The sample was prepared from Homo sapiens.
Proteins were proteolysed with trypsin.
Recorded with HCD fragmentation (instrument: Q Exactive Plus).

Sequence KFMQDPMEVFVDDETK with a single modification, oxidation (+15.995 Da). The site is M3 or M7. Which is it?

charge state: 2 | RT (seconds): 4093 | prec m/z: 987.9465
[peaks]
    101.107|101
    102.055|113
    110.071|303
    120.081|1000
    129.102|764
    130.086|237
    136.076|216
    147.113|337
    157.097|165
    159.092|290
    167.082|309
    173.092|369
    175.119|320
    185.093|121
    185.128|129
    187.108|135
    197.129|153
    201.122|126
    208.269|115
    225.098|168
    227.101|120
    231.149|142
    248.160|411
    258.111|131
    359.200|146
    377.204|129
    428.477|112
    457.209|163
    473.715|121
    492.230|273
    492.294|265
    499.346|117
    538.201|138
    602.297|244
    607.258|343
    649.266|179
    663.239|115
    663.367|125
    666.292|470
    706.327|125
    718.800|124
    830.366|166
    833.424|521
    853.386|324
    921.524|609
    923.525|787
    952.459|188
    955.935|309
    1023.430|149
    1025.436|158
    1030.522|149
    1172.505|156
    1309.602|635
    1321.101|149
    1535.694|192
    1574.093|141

Localized to M3: KFM[Oxidation]QDPMEVFVDDETK. Take b5 at 666.292 and y11 at 1309.602: this evidence fits M3 and not M7.

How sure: firm, 99%
Annotation:
  101.107 a1
  102.055 immonium E
  120.081 immonium F
  129.102 y1-18
  130.086 y1-17
  147.113 y1
  248.160 y2
  377.204 y3
  457.209 int. PMEV
  492.230 y4
  538.201 int. FM[Oxidation]QD
  602.297 b5-64
  607.258 y5
  649.266 b5-17
  666.292 b5
  706.327 y6
  952.459 y8
  1023.430 b8
  1309.602 y11